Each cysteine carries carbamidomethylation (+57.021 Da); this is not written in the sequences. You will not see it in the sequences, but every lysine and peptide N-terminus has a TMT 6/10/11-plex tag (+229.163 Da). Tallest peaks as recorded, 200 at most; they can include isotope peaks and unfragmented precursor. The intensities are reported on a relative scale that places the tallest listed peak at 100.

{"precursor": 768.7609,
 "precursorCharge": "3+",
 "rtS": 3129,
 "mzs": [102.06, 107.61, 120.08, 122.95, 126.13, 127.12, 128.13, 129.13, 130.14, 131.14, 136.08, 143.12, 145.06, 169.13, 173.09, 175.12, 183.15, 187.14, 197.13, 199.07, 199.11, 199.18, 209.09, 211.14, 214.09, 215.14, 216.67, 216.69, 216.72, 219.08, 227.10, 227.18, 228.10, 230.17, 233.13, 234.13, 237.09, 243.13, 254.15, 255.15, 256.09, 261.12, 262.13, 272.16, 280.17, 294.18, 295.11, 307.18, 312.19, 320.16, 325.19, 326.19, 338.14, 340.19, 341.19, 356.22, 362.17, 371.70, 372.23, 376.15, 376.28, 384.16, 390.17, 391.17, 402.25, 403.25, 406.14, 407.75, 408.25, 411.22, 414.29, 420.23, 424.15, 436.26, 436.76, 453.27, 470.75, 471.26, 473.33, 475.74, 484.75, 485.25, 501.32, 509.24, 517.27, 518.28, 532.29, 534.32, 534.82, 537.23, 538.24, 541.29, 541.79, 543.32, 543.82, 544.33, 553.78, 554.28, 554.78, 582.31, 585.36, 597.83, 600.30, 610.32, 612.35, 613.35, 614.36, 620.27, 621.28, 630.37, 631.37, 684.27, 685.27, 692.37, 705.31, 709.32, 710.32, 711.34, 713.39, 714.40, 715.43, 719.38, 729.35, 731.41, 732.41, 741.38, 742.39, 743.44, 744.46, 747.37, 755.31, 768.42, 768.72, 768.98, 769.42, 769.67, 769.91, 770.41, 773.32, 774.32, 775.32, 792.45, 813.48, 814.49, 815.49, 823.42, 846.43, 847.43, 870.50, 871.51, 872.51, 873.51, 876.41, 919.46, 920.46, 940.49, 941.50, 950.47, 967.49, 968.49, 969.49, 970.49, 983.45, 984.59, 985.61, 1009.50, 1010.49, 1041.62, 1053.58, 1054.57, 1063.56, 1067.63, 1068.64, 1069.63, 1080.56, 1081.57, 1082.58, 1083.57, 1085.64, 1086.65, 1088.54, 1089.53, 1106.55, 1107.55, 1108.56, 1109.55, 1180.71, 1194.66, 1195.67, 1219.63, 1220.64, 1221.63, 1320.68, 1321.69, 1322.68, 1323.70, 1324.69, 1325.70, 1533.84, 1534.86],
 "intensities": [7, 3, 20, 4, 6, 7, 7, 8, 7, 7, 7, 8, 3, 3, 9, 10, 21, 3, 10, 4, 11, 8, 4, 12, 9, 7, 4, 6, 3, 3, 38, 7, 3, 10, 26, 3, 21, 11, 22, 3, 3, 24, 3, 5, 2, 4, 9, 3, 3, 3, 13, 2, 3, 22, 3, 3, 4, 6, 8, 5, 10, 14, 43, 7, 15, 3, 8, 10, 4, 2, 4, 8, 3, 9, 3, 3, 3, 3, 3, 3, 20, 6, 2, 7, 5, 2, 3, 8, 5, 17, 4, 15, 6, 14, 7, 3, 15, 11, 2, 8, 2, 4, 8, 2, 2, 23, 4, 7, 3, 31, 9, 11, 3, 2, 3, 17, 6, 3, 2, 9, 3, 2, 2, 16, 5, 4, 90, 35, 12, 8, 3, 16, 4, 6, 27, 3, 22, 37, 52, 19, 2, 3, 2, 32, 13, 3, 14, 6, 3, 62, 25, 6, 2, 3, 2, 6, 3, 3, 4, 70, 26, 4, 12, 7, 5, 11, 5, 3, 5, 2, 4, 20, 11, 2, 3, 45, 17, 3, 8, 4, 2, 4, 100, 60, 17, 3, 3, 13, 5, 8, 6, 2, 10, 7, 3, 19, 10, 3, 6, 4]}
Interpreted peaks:
- immonium E, 102.06
- tag reporter, 126.13
- tag reporter, 127.12
- tag reporter, 128.13
- tag reporter, 129.13
- tag reporter, 130.14
- tag reporter, 131.14
- immonium Y, 136.08
- y1, 175.12
- whole tag, 230.17
- int(GIT-H2O), 254.15
- int(GIT-H2O) M+1, 255.15
- int(GIT), 272.16
- int(TLP-H2O), 294.18
- int(TLP), 312.19
- int(PYD), 376.15
- y3, 402.25
- y3 M+1, 403.25
- b2, 414.29
- a3, 473.33
- b3, 501.32
- y4, 517.27
- y9++, 553.78
- y9++ M+1, 554.28
- y9++ M+2, 554.78
- y10++, 610.32
- b4-H2O, 612.35
- b4, 630.37
- b4 M+1, 631.37
- int(PYDTLD), 705.31
- y6-H2O, 713.39
- y6, 731.41
- y6 M+1, 732.41
- b5, 743.44
- b6, 814.49
- b6 M+1, 815.49
- y7, 846.43
- y7 M+1, 847.43
- b7, 871.51
- b7 M+1, 872.51
- b7 M+2, 873.51
- b8, 984.59
- y8, 1009.50
- y8 M+1, 1010.49
- b9-H2O, 1067.63
- b9-H2O M+1, 1068.64
- b9, 1085.64
- b9 M+1, 1086.65
- y9-H2O, 1088.54
- y9-NH3, 1089.53
- y9, 1106.55
- y9 M+1, 1107.55
- y9 M+2, 1108.56
- y9 M+3, 1109.55
- b10-H2O, 1180.71
- y10, 1219.63
- y10 M+1, 1220.64
- y11, 1320.68
- y11 M+1, 1321.69
- y11 M+2, 1322.68
Hits:
* ALSEIAGITLPYDTLDQVR (99%)
Modified residues: only the fixed ones; Molecular formula: C100[13C]4H171N24[15N]O33; Theoretical neutral mass: 2303.2576 Da; Error: +1.4 ppm; Intensity explained: 35%; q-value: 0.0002; Species: Rattus norvegicus; Observed mass: 2303.261 Da

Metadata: The sample was obtained from Rattus norvegicus. Sample details: material: adenohypophysis; multiplexed conditions: negative control and GnRH (gonadorelin) treated. Protease used: trypsin. MS instrument: Q Exactive HF | fragmentation: HCD.